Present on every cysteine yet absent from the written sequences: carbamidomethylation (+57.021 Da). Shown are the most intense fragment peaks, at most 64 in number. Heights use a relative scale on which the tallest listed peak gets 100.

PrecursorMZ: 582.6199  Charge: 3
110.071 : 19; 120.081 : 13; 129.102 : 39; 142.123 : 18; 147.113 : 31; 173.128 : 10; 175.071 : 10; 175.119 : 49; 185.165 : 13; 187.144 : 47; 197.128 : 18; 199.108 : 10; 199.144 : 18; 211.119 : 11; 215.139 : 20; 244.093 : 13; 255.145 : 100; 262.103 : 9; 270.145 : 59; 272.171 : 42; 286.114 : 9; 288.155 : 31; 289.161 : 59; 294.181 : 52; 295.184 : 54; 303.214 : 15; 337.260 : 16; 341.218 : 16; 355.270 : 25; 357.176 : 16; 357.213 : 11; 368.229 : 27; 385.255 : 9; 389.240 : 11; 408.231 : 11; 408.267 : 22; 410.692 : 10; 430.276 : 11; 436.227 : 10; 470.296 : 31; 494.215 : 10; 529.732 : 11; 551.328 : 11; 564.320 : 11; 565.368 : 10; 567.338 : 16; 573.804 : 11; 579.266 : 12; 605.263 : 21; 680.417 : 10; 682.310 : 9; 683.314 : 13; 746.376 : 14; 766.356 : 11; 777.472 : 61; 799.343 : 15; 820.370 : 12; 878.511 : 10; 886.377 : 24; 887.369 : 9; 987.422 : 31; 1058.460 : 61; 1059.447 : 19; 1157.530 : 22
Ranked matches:
- ITSSSLVATSGHSNDNR - almost certain
Formula: C69H116N24O29
Calculated mass: 1744.8340 Da
Mass error: +2.2 ppm
Bond coverage: 9 of 16
From protein: DmX-like protein 2 (DMXL2, Q8TDJ6)
Location: 2861-2877
Species: Homo sapiens
Neutral mass: 1744.838 Da
Peaks accounted for: 1058.460 -> y10, 289.161 -> y2, 270.145 -> internal-SSL-18, 175.119 -> y1, 187.144 -> a2, 288.155 -> internal-SSL, 987.422 -> y9, 886.377 -> y8, 1157.530 -> y11, 605.263 -> y5, 215.139 -> b2, 110.071 -> H immonium, 197.128 -> b2-18, 799.343 -> y7, 244.093 -> internal-SSS-18, 579.266 -> y11^2, 529.732 -> y10^2, 766.356 -> y15^2, 494.215 -> y9^2, 262.103 -> internal-SSS

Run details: The sample analysed here came from Homo sapiens. Recorded for this sample: clinical group: histologically normal; time: adult; material: retina; extract: basic reversed-phase peptide fractionation; method: basic reversed-phase fractionation, LTQ Orbitrap Elite; fraction: 06. Fragmentation was done with HCD.